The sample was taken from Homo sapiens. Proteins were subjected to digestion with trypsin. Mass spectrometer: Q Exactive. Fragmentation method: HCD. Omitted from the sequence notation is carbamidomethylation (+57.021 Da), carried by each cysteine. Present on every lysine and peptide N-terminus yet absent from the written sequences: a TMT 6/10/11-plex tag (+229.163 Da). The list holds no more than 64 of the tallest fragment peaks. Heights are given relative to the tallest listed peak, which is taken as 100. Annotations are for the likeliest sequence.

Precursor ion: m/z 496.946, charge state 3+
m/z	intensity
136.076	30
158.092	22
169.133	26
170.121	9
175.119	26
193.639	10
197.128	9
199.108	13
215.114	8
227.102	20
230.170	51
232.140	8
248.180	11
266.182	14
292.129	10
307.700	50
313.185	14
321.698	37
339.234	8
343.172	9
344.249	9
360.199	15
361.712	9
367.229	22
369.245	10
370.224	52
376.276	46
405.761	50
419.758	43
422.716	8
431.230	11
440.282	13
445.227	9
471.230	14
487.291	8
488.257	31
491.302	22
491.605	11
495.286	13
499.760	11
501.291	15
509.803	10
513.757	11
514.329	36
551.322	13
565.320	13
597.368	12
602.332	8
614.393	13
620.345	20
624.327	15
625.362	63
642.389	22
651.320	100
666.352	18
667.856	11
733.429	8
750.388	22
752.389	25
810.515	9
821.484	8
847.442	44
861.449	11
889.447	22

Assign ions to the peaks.
- 175.119: y1 +R
- 232.140: y2 +G
- 360.199: y3 +Q
- 488.257: y4 +Q
- 651.320: y5 +Y
- 750.388: y6 +V
- 847.442: y7 +P
- 193.639: b1^2 +R
- 514.329: b3 +AG
- 642.389: b4 +Q
- 321.698: b4^2
- 370.224: b5^2 +P
- 419.758: b6^2 +V
- 501.291: b7^2 +Y
- 565.320: b8^2 +Q
- 158.092: y1-NH3
- 215.114: y2-NH3
- 343.172: y3-NH3
- 471.230: y4-NH3
- 440.282: b2-NH3
- 625.362: b4-NH3
- 313.185: b4-NH3^2
- 361.712: b5-NH3^2
- 821.484: b6-NH3
- 620.345: b9-H2O^2
- 614.393: a4
- 169.133: internal-PV-CO
- 197.128: internal-PV
- 292.129: internal-YQ
- 136.076: imm(Y)
- 230.170: whole tag

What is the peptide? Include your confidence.
RAGQPVYQQGR
Confidence in the match: confident, 99%
Could also be: none

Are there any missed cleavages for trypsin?
1 (after R1).

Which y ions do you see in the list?
y1, y2, y3, y4, y5, y6 and y7.